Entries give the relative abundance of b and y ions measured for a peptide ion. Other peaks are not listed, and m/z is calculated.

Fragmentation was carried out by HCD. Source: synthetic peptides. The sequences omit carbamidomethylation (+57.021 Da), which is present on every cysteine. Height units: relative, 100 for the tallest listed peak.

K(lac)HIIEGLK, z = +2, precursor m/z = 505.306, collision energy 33
147.113,"47" = y1
260.197,"8" = y2
282.679,"1" = b4^2+
317.218,"24" = y3
338.182,"100" = b2
347.200,"2" = b5^2+
375.711,"2" = b6^2+
405.248,"42" = y7^2+
446.261,"19" = y4
451.266,"44" = b3
559.345,"31" = y5
564.350,"12" = b4
672.429,"59" = y6
693.393,"8" = b5
750.414,"34" = b6
809.488,"25" = y7
863.499,"9" = b7

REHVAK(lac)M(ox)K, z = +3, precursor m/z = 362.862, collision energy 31
147.113,"19" = y1
212.109,"31" = b3^2+
261.643,"19" = b4^2+
286.151,"23" = b2
294.148,"18" = y2
297.161,"7" = b5^2+
397.219,"11" = b6^2+
423.210,"100" = b3
470.737,"4" = b7^2+
494.264,"16" = y3
522.278,"4" = b4
565.301,"28" = y4
593.315,"7" = b5
664.370,"3" = y5

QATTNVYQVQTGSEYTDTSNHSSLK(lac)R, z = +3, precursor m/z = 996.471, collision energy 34
175.119,"46" = y1
200.103,"20" = b2
301.151,"11" = b3
375.235,"13" = y2
402.198,"5" = b4
516.241,"7" = b5
551.286,"13" = y9^2+
575.351,"28" = y4
615.310,"7" = b6
659.323,"15" = y11^2+
662.383,"49" = y5
740.855,"15" = y12^2+
778.373,"100" = b7
799.442,"26" = y6
848.892,"7" = y14^2+
877.403,"20" = y15^2+
913.485,"19" = y7
927.927,"28" = y16^2+
991.956,"18" = y17^2+
1000.517,"43" = y8
1041.490,"29" = y18^2+
1101.565,"60" = y9
1187.051,"21" = y20^2+
1216.592,"41" = y10
1317.639,"55" = y11
1480.703,"30" = y12
1609.745,"13" = y13
1696.777,"15" = y14
1753.799,"33" = y15
1854.846,"24" = y16

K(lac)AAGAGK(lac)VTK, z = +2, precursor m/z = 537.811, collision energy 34
147.113,"3" = y1
248.160,"10" = y2
272.160,"27" = b2
338.205,"1" = y6^2+
343.198,"27" = b3
347.229,"10" = y3
364.701,"1" = b7^2+
400.219,"2" = b4
402.235,"1" = y8^2+
414.235,"1" = b8^2+
464.759,"1" = b9^2+
471.256,"2" = b5
528.278,"5" = b6
547.345,"2" = y4
604.366,"14" = y5
675.404,"9" = y6
728.394,"3" = b7
732.425,"40" = y7
803.462,"100" = y8
827.462,"1" = b8
874.499,"42" = y9